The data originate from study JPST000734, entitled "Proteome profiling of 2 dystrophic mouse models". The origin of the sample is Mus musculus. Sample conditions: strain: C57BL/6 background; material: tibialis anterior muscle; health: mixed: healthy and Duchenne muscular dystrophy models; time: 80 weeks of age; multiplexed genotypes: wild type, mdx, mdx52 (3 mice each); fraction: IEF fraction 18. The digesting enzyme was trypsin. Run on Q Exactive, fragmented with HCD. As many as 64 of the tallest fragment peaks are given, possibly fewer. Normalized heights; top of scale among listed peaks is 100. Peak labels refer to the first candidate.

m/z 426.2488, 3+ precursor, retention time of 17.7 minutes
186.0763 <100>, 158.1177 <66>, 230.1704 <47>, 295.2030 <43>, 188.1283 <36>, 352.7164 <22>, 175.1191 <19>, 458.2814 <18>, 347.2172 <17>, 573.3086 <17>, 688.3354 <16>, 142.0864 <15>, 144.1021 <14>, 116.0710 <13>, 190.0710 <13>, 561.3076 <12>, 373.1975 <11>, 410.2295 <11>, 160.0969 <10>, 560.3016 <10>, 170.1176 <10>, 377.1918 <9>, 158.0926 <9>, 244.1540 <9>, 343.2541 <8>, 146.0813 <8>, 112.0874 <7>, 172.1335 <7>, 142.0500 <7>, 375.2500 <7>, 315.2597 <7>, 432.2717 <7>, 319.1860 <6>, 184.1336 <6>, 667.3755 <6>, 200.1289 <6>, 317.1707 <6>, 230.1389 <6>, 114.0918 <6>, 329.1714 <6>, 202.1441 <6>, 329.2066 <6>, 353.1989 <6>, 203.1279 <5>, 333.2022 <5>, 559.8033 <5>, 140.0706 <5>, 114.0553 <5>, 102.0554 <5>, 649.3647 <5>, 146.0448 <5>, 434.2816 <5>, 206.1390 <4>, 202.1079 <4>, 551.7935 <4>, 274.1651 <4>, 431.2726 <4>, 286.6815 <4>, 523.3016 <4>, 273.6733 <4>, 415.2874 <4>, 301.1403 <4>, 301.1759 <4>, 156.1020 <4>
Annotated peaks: 175.1191 [y1], 295.2030 [y3++], 352.7164 [y4++], 410.2295 [y5++], 343.2541 [b1], 458.2814 [b2], 573.3086 [b3], 688.3354 [b4], 523.3016 [b5++], 158.0926 [y1-NH3], 315.2597 [a1], 112.0874 [R-NH3 immonium], 230.1704 [intact tag]
Top hit: [TMT6plex]-IDDDK[TMT6plex]GR (99%)
Modified residues: a TMT 6/10/11-plex tag on the N-terminus and a TMT 6/10/11-plex tag on K5
Formula: C48[13C]8H95N13[15N]2O18
Calculated mass: 1275.7189 Da
Precursor mass error: +4.5 ppm
Bonds covered: 6 of 6
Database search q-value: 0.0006
From protein: Phosphorylase b kinase regulatory subunit beta (Phkb, Q7TSH2)
Stretches of unproven order: none